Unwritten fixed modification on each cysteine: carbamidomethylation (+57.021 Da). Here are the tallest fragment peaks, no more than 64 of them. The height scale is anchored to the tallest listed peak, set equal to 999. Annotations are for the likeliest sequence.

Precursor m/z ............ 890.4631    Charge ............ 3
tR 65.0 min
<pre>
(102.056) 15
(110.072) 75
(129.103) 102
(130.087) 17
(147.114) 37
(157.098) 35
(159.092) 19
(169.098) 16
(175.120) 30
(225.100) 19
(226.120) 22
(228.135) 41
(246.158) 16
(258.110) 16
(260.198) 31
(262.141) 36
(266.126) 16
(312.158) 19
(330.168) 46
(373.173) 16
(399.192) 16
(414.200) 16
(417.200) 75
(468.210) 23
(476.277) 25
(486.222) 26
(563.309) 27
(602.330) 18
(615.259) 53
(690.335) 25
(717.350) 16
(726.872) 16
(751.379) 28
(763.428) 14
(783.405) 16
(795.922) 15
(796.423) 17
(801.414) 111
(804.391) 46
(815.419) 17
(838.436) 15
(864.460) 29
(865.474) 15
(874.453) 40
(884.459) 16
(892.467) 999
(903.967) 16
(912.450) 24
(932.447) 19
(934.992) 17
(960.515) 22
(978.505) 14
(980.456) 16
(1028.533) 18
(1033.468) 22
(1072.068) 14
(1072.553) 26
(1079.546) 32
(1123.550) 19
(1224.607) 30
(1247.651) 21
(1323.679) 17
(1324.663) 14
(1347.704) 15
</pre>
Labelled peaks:
147.114 → y1
262.141 → y2
801.414 → y7
1123.550 → y10
1224.607 → y11
1323.679 → y12
795.922 → y15++
1028.533 → y19++
1072.068 → y20++
838.436 → y24+++
157.098 → b2
228.135 → b3
414.200 → b5
751.379 → b8
864.460 → b9
978.505 → b10
1079.546 → b11
1247.651 → b13
934.992 → b19++
130.087 → y1-NH3
373.173 → y3-H2O
783.405 → y7-H2O
912.450 → y8-NH3
129.103 → a2
884.459 → parent-H2O+++
258.110 → internal AAD
102.056 → Imm-E
110.072 → Imm-H
796.423 → y15++ M+1
Candidate: GVAADLSHINTPAVVTGHQPANKEDK
Confidence in the match: 0.99
Modified residues: none
Elemental formula: C114H185N35O39
Taxon: Candida albicans
Order not shown by the fragments: G1-V2, A4-D5, P12-A13, G17-Q19, P20-E24

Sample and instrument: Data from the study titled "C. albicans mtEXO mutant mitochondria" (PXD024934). organism=Candida albicans. Conditions of this sample: material: isolated mitochondria; extract: FASP trypsin digest. Proteins were cut into peptides with trypsin. Fragmentation: HCD; instrument: LTQ Orbitrap Elite.